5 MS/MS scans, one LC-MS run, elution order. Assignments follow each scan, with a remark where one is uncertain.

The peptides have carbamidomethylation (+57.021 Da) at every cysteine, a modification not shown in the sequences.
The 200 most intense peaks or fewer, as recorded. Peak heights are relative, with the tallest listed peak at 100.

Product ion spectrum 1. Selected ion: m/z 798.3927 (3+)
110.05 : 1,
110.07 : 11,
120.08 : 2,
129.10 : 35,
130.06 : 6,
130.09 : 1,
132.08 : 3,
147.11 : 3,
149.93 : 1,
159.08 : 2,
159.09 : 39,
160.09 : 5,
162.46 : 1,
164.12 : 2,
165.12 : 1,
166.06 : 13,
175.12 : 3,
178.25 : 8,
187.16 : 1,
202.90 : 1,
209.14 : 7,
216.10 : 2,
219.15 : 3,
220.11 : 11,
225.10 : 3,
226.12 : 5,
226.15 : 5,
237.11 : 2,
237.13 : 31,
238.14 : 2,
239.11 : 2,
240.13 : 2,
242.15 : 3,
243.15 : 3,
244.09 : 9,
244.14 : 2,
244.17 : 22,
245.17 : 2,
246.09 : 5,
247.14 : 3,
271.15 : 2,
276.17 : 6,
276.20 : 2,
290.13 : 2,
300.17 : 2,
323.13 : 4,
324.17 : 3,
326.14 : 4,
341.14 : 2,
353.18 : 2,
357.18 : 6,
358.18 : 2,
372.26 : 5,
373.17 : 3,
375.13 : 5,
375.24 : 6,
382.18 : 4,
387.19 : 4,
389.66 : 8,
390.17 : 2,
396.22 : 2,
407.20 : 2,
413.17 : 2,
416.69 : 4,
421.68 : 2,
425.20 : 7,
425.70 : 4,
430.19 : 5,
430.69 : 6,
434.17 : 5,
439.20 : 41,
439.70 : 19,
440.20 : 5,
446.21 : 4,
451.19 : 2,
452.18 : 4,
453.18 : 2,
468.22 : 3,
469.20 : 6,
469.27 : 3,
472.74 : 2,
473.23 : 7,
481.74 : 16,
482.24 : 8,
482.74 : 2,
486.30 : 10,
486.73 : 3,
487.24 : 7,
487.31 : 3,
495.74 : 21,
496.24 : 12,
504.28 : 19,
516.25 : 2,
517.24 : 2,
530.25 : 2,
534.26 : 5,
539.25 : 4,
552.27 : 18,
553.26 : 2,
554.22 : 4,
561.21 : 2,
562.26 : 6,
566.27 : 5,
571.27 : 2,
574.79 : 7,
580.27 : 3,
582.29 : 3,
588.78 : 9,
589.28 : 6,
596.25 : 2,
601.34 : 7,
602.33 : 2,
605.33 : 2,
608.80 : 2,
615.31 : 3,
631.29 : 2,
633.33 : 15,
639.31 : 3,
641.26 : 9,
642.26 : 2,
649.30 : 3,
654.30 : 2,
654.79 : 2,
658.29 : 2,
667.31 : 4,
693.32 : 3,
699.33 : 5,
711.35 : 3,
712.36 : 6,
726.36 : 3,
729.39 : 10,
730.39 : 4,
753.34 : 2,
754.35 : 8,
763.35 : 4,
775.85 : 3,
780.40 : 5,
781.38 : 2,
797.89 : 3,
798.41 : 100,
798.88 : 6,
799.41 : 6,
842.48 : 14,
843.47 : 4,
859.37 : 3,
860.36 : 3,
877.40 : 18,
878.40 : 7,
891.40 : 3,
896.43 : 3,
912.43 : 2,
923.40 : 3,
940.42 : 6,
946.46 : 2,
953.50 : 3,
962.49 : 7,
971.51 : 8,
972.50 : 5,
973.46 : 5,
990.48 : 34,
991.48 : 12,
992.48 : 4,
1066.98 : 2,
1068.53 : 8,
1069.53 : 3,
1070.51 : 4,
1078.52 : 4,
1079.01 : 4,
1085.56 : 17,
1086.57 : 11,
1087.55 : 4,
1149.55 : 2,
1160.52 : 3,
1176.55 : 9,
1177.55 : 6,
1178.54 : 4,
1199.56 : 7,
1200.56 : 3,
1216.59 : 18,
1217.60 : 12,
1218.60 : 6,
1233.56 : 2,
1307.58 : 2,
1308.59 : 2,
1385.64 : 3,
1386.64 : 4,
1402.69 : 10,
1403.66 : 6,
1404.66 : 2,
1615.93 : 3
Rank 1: VHSTHSNNLWMNELQDNKPK at M+1
Est. probability: 99%
Lower-ranked matches: none close
Mods: none
Molecular formula: C102H158N32O33S
Theoretical neutral mass: 2391.1390 Da
Explained intensity: 57%
Order not shown by the fragments: V1-H2, T4-H5
Fragment annotation:
imm(H) 110.07
y1-H2O 129.10
y1-NH3 130.09
y1 147.11
imm(W) 159.09
imm(W) isotope 160.09
a2 209.14
int NE-CO 216.10
int HS 225.10
y2-H2O 226.15
b2 237.13
b2 isotope 238.14
int TH 239.11
int LQ 242.15
int NK 243.15
int NE 244.09
y2 244.17
y2 isotope 245.17
int MN 246.09
int LW 300.17
b3 324.17
int NEL 357.18
int NEL isotope 358.18
y3 372.26
b7-H2O++ 373.17
int MNE 375.13
b7++ 382.18
b4-H2O 407.20
b8-H2O++ 430.19
b8-NH3++ 430.69
b8++ 439.20
b8++ isotope 439.70
b8++ 2nd isotope 440.20
int HSNN 453.18
y4-NH3 469.27
y4 486.30
b9-H2O++ 486.73
b9-H2O++ isotope 487.24
b9++ 495.74
b9++ isotope 496.24
int WMNE 561.21
b5 562.26
b10-NH3++ 580.27
b10++ 588.78
b10++ isotope 589.28
y5 601.34
y10++ 608.80
b6-H2O 631.29
b6 649.30
b11++ 654.30
b11++ isotope 654.79
y11-NH3++ 693.32
y6-NH3 712.36
y6 729.39
y6 isotope 730.39
b7 763.35
b13++ 775.85
y7 842.48
y7 isotope 843.47
b8-H2O 859.37
b8-NH3 860.36
b8 877.40
b8 isotope 878.40
b15++ 896.43
y8-H2O 953.50
y8 971.51
b9-NH3 973.46
b9 990.48
b9 isotope 991.48
b9 2nd isotope 992.48
y9-NH3 1068.53
y9-NH3 isotope 1069.53
y18++ 1078.52
y18++ isotope 1079.01
y9 1085.56
y9 isotope 1086.57
b10 1176.55
b10 isotope 1177.55
y10-NH3 1199.56
y10-NH3 isotope 1200.56
y10 1216.59
y10 isotope 1217.60
y10 2nd isotope 1218.60
b11 1307.58
b11 isotope 1308.59
y11-NH3 1385.64
y11-NH3 isotope 1386.64
y11 1402.69
b12-H2O 1403.66
b12-H2O isotope 1404.66

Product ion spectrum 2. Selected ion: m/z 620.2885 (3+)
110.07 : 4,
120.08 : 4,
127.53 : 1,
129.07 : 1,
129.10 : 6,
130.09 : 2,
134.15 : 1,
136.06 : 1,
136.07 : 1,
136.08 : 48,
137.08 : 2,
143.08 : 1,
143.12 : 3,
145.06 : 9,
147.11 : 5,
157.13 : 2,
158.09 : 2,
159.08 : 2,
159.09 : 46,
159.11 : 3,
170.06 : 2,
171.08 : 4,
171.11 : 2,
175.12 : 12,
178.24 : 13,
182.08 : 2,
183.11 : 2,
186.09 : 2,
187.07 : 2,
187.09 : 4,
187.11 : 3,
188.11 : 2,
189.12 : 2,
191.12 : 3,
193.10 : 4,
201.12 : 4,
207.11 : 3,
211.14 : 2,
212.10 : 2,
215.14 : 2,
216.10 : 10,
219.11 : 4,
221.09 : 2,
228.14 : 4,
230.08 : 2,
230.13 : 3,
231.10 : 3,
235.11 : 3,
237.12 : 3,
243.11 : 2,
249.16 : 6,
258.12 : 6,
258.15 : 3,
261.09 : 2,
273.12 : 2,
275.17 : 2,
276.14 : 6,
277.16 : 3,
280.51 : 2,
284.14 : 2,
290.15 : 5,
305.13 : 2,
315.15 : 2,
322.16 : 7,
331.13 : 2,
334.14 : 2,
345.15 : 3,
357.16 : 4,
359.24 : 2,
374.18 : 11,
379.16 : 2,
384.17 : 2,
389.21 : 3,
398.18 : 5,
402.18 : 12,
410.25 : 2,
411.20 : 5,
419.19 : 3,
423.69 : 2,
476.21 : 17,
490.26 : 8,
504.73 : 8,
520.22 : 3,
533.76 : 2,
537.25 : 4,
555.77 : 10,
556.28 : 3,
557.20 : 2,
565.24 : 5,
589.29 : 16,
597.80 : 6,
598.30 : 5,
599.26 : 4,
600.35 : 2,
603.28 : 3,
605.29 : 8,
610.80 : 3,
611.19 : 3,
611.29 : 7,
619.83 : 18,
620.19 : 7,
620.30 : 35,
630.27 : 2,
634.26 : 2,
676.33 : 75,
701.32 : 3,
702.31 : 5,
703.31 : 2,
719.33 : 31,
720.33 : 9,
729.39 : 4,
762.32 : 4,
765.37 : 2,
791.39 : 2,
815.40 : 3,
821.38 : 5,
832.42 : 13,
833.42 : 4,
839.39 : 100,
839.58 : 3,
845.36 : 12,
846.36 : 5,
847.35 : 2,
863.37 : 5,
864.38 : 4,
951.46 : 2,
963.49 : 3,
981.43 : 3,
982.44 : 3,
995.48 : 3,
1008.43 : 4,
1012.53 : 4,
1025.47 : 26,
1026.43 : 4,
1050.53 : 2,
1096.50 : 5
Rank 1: NPWGGSYTYINDTNQK at M+1
Est. probability: 99%
Lower-ranked matches: none close
Mods: none
Molecular formula: C82H116N22O28
Theoretical neutral mass: 1856.8329 Da
Explained intensity: 29%
Order not shown by the fragments: N1-P2, G4-S6
Fragment annotation:
y1-H2O 129.10
y1-NH3 130.09
imm(Y) 136.08
imm(Y) isotope 137.08
y1 147.11
imm(W) 159.09
b2 212.10
y4-NH3++ 237.12
y2-NH3 258.15
y2 275.17
y3 389.21
b3 398.18
y4 490.26
b6 599.26
y5 605.29
y6-H2O 701.32
y6-NH3 702.31
y6-NH3 isotope 703.31
y6 719.33
y6 isotope 720.33
b7 762.32
y7-NH3 815.40
y7 832.42
y7 isotope 833.42
b8-H2O 845.36
b8-H2O isotope 846.36
b8 863.37
b8 isotope 864.38
y8 995.48
b9-H2O 1008.43
b9 1026.43

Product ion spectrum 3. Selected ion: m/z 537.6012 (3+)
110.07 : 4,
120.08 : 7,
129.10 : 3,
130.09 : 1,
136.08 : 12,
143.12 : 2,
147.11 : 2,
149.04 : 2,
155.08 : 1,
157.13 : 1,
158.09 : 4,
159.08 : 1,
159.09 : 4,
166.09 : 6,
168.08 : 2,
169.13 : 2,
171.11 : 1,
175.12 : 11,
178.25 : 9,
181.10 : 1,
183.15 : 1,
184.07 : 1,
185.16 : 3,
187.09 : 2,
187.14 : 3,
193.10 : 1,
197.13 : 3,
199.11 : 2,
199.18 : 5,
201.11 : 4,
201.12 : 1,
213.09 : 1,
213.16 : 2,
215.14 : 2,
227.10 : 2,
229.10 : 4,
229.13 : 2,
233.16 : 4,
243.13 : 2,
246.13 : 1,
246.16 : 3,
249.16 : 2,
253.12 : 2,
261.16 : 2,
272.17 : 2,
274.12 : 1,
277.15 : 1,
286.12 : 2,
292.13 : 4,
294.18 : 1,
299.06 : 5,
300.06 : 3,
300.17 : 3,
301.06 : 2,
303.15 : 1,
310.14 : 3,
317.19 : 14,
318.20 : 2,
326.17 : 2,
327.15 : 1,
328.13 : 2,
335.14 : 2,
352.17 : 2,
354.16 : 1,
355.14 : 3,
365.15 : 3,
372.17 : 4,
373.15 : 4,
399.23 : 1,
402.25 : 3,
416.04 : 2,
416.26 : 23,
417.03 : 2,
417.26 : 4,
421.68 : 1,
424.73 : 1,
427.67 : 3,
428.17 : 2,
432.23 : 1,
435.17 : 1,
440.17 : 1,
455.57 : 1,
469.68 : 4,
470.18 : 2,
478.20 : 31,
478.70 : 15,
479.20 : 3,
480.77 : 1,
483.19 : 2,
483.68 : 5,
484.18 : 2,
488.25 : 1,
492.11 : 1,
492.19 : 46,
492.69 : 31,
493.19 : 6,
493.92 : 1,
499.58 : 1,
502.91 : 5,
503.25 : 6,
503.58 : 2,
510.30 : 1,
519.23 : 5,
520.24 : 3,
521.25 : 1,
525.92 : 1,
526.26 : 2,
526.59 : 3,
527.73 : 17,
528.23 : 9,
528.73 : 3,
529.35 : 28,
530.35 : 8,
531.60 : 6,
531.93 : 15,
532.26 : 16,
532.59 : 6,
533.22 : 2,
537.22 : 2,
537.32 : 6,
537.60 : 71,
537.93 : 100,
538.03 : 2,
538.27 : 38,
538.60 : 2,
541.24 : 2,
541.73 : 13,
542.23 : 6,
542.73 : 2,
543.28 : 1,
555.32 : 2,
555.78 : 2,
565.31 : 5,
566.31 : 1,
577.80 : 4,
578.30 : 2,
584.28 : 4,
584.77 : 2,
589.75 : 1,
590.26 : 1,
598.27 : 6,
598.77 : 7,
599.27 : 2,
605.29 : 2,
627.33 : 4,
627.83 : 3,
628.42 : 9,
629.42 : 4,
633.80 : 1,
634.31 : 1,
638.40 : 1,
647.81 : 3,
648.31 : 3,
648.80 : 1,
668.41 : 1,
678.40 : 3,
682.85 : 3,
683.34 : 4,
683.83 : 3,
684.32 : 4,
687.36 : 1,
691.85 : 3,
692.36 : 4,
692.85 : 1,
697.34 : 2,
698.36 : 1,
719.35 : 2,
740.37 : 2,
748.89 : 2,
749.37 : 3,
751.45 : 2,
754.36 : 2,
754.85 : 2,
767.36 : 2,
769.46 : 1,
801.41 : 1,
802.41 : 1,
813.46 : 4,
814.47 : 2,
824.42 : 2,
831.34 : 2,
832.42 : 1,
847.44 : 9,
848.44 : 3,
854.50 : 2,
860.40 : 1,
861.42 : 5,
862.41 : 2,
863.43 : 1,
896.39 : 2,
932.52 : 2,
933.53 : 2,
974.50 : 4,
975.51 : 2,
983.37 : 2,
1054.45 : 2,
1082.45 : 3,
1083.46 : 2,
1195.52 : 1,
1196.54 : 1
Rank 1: NNEVYVPEVLVAAR plus a potassium ion in place of a proton (+37.956 Da), site not determined
Est. probability: 90%
Lower-ranked matches: none close
Fragment annotation:
imm(Y) 136.08
y1-NH3 158.09
y1 175.12
y2-NH3 229.13
y2 246.16
y3-NH3 300.17
y3 317.19
y3 isotope 318.20
y4-NH3 399.23
y4 416.26
y4 isotope 417.26
b4-NH3 440.17
y5 529.35
y5 isotope 530.35
prec-H2O+++ 531.60
prec-NH3+++ 531.93
prec-NH3+++ isotope 532.26
prec-NH3+++ 2nd isotope 532.59
prec+++ 537.60
prec+++ isotope 537.93
prec+++ 2nd isotope 538.27
prec+++ 3rd isotope 538.60
y10++ 577.80
y10++ isotope 578.30
y11++ 627.33
y11++ isotope 627.83
y6 628.42
y6 isotope 629.42
y12-H2O++ 682.85
y12-NH3++ 683.34
y12++ 691.85
y13-NH3++ 740.37
y13++ 748.89
y9-NH3 974.50
y9-NH3 isotope 975.51
b8 983.37
a9 1054.45
b9 1082.45
b9 isotope 1083.46
b10 1195.52
b10 isotope 1196.54

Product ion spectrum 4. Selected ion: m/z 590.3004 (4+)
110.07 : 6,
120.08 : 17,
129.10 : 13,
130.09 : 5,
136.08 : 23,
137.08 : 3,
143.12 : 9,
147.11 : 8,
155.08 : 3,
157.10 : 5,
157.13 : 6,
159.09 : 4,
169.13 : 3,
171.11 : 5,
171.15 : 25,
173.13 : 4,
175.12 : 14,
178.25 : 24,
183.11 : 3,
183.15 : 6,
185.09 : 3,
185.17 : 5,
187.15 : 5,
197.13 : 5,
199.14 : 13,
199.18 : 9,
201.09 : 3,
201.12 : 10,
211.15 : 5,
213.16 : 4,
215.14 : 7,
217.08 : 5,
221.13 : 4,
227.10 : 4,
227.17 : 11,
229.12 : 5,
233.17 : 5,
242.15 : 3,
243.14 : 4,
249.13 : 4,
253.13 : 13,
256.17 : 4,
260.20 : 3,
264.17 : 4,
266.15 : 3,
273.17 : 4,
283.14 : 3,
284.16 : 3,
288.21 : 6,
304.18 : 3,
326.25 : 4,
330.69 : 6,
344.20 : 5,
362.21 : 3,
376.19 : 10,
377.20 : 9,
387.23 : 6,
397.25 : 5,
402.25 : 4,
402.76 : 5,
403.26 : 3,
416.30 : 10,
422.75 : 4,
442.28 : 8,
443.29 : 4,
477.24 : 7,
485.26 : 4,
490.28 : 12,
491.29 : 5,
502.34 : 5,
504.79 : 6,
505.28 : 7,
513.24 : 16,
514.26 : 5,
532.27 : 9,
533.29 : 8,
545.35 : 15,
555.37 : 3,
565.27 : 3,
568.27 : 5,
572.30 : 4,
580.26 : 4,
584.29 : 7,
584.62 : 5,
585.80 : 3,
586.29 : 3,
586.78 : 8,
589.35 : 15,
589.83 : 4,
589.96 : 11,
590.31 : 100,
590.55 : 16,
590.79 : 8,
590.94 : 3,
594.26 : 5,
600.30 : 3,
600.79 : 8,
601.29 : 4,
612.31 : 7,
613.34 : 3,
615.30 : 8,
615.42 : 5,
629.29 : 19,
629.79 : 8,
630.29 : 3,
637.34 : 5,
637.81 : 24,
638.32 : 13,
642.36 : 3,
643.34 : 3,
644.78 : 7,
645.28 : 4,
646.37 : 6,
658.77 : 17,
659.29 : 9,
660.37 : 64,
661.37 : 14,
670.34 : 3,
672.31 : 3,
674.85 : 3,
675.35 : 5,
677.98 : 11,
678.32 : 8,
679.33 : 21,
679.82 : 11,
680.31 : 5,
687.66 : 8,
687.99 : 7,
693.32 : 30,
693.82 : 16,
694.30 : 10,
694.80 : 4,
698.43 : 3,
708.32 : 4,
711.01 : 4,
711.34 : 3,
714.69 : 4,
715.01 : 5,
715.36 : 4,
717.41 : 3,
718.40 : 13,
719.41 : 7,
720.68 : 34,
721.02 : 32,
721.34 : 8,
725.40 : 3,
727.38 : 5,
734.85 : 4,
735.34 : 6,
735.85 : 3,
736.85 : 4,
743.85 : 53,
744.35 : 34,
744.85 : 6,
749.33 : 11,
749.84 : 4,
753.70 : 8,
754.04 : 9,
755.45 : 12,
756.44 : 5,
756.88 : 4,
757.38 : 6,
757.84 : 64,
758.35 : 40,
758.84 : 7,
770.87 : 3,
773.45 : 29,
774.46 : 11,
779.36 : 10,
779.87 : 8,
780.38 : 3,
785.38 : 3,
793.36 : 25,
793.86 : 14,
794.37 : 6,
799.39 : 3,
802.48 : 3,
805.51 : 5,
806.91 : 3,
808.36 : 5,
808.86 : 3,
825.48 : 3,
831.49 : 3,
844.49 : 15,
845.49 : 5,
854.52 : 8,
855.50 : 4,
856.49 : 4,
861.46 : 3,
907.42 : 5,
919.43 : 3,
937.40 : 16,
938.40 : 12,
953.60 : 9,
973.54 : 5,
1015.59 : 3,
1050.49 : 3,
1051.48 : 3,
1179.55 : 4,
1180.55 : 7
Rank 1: unknown

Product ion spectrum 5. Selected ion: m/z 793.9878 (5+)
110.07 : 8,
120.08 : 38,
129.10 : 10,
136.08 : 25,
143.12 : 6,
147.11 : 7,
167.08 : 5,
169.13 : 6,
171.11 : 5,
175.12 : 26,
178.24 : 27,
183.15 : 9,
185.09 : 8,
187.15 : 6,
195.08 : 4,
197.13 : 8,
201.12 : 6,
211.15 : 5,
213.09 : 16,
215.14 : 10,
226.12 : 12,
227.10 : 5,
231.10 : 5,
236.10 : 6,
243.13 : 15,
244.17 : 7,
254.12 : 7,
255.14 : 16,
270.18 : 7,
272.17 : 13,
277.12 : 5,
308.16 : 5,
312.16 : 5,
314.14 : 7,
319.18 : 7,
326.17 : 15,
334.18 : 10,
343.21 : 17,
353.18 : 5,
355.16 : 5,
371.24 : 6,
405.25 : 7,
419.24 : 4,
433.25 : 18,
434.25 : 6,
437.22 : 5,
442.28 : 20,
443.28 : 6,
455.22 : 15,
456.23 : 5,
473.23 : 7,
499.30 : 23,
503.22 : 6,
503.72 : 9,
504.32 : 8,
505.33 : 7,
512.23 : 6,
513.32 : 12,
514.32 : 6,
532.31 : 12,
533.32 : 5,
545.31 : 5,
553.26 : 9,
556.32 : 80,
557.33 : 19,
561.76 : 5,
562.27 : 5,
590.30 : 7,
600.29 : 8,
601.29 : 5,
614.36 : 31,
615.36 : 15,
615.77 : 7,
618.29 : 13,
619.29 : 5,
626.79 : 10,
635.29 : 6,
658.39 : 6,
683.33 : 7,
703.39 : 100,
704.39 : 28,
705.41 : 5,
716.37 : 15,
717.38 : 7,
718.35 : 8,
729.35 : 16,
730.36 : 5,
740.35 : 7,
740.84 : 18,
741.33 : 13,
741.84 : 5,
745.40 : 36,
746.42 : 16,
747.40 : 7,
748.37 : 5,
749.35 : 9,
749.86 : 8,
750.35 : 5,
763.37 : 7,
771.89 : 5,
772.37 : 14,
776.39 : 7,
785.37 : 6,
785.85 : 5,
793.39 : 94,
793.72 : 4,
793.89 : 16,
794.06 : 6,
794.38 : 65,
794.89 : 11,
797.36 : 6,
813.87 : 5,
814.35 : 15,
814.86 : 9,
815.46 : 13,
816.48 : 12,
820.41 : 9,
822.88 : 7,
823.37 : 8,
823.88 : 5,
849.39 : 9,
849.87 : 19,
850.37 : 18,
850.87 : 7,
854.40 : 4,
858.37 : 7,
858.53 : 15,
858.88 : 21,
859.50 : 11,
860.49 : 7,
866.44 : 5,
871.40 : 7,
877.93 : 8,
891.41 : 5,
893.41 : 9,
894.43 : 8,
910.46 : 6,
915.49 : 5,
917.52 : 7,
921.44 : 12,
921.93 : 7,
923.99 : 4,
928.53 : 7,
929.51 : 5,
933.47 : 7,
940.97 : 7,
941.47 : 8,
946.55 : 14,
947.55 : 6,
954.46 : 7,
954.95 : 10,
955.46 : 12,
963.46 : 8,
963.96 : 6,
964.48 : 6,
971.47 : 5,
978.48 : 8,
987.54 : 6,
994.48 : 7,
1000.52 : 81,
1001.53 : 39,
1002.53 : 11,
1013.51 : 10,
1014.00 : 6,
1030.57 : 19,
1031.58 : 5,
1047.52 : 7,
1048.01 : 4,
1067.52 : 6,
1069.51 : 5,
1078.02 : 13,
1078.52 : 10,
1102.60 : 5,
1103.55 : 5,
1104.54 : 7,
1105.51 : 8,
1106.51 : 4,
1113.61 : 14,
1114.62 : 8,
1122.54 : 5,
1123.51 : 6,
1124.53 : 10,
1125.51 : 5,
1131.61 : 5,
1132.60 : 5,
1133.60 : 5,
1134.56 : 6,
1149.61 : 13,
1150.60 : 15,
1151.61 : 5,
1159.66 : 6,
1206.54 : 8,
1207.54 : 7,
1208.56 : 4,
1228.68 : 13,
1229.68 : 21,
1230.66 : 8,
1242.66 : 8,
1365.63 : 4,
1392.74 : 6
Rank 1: QTGGHGQYGHVFIDM(+15.99)APLPDKEFEFTETIFGGAVPR at M+1
Est. probability: 90%
Lower-ranked matches: none close
Mods: oxidation on M15
Molecular formula: C180H262N46O54S
Theoretical neutral mass: 3963.8890 Da
Explained intensity: 32%
Order not shown by the fragments: Q1-H10, I13-D14, A16-L18, P19-E27
Fragment annotation:
imm(H) 110.07
imm(F) 120.08
imm(Y) 136.08
y1 175.12
b2-NH3 213.09
y2-NH3 255.14
y2 272.17
int LPD 326.17
y3 371.24
y4 442.28
y4 isotope 443.28
y5 499.30
b10-H2O++ 503.22
b10-NH3++ 503.72
b10++ 512.23
y6 556.32
y6 isotope 557.33
b11++ 561.76
b11++ isotope 562.27
b12-NH3++ 626.79
b12++ 635.29
b13-NH3++ 683.33
y7 703.39
y7 isotope 704.39
b14-H2O++ 740.35
b14-NH3++ 740.84
b14-NH3++ isotope 741.33
b14-NH3++ 2nd isotope 741.84
b14++ 749.35
b14++ isotope 749.86
b14++ 2nd isotope 750.35
b15-H2O++ 813.87
b15-NH3++ 814.35
b15-NH3++ isotope 814.86
y8 816.48
b15++ 822.88
b15++ isotope 823.37
b15++ 2nd isotope 823.88
b16-NH3++ 849.87
b16-NH3++ isotope 850.37
b16-NH3++ 2nd isotope 850.87
y9 917.52
b18-H2O++ 954.46
b18-NH3++ 954.95
b18-NH3++ isotope 955.46
b18++ 963.46
b18++ isotope 963.96
b21-H2O++ 1124.53
b13-NH3 1365.63

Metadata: The sample material stems from Moorella thermoacetica ATCC 39073. Recorded for this sample: strain: ATCC 39073. Proteolytic enzyme: trypsin. MS/MS on Orbitrap Fusion Lumos, fragmentation by HCD.